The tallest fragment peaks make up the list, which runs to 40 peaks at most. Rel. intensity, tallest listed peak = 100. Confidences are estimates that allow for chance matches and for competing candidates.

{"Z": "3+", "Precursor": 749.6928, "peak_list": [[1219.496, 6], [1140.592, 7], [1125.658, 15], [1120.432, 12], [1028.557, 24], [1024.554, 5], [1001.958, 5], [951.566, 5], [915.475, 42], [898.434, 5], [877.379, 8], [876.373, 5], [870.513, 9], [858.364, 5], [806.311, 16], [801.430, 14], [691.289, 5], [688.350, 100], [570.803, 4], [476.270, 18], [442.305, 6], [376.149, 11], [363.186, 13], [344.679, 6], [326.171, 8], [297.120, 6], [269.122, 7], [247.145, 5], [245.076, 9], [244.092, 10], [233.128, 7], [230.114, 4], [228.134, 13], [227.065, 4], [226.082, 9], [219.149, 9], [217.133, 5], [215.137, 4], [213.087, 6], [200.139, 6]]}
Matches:
1. ENAPYDSVEDVLNIPDLSEK	90%
Modifications: none; Formula: C97H151N23O38; Monoisotopic mass: 2246.0590 Da; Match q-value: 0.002; Peptide ends: one end was not made by the enzyme; Order not fixed by the main ion series: E1-N2, A3-V8, E9-D10, P15-D16, S18-K20
Assignments:
ion	m/z
internal-LN-CO	200.139
internal-PD	213.087
b2-H2O	226.082
b2-NH3	227.065
internal-LN	228.134
b2	244.092
internal-ED	245.076
b3-H2O	297.120
internal-IPD	326.171
y6++	344.679
y3	363.186
internal-PYD	376.149
y4	476.270
y6	688.350
internal-PYDSVE	691.289
y7	801.430
b8-H2O	858.364
b8	876.373
y8	915.475
y9	1028.557
b10	1120.432
b11	1219.496

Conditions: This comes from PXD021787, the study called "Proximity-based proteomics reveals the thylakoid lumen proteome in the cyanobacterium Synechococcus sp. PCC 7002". Organisms in this study: Synechococcus sp. and Picosynechococcus sp. PCC 7002. The proteins underwent trypsin digestion. MS used: Q Exactive HF-X. Fragment m/z values are singly charged equivalents where a charge could be assigned, and as recorded otherwise.